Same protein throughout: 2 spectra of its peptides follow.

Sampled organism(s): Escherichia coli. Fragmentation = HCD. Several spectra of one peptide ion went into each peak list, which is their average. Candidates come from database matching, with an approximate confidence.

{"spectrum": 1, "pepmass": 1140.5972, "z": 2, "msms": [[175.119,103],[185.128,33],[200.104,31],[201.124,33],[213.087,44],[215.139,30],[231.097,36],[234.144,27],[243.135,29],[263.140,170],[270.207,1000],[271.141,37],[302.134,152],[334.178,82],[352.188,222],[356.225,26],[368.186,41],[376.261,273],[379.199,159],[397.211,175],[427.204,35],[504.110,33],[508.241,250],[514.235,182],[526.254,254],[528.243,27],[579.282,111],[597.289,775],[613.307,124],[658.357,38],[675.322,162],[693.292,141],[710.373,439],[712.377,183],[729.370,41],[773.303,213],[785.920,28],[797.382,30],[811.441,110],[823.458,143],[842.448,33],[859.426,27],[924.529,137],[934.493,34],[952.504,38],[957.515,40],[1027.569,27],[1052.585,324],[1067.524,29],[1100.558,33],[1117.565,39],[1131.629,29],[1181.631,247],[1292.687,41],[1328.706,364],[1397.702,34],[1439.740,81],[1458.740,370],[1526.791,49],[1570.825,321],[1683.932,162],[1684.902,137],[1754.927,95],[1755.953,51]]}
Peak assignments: 175.119 y1, 427.204 y3, 514.235 y4, 613.307 y5, 712.377 y6, 811.441 y7, 924.529 y8, 1052.585 y10, 1181.631 y11, 1328.706 y12, 729.370 y13(2+), 1570.825 y14, 785.920 y14(2+), 1683.932 y15, 842.448 y15(2+), 1754.927 y16, 397.211 b4, 526.254 b5, 597.289 b6, 710.373 b7, 823.458 b8, 952.504 b9, 1439.740 y13-18, 379.199 b4-18, 508.241 b5-18, 579.282 b6-18, 934.493 b9-18, 185.128 AL internal, 213.087 TE-18 internal, 215.139 LT internal, 231.097 TE internal, 243.135 IE internal, 302.134 TEA internal, 1755.953 y16+i
Best match: Q[Gln->pyro-Glu]ALTEALIEFEGALVVVSHDR
Confidence: very high, 99%

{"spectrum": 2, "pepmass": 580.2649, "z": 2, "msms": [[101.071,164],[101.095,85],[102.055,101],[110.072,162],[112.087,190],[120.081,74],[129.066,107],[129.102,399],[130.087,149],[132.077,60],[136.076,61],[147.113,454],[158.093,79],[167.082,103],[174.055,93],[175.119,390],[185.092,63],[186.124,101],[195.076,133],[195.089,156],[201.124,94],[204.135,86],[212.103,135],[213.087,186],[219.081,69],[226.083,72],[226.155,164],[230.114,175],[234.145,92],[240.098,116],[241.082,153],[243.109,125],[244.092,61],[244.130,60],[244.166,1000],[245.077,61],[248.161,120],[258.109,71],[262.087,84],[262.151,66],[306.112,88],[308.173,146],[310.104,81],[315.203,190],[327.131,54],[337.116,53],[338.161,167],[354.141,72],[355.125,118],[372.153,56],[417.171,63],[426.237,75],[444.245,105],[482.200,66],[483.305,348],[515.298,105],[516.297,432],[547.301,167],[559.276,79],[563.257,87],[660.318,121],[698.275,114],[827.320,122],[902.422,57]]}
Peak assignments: 147.113 y1, 244.166 y2, 315.203 y3, 444.245 y4, 559.276 y5, 660.318 y6, 902.422 y8, 258.109 b2, 372.153 b3, 129.102 y1-18, 130.087 y1-17, 226.155 y2-18, 426.237 y4-18, 240.098 b2-18, 241.082 b2-17, 354.141 b3-18, 355.125 b3-17, 482.200 b4-18, 698.275 b6-18, 827.320 b7-18, 101.071 a1, 230.114 a2, 102.055 immonium E
Best match: QENQTDEAPK
Confidence: very high, 99%

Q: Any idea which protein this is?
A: Probable ATP-binding protein YheS (yheS, P63389).

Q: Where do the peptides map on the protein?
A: QALTEALIEFEGALVVVSHDR (467-487), QENQTDEAPK (525-534).

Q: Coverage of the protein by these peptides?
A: 31 of 637 residues covered (5%).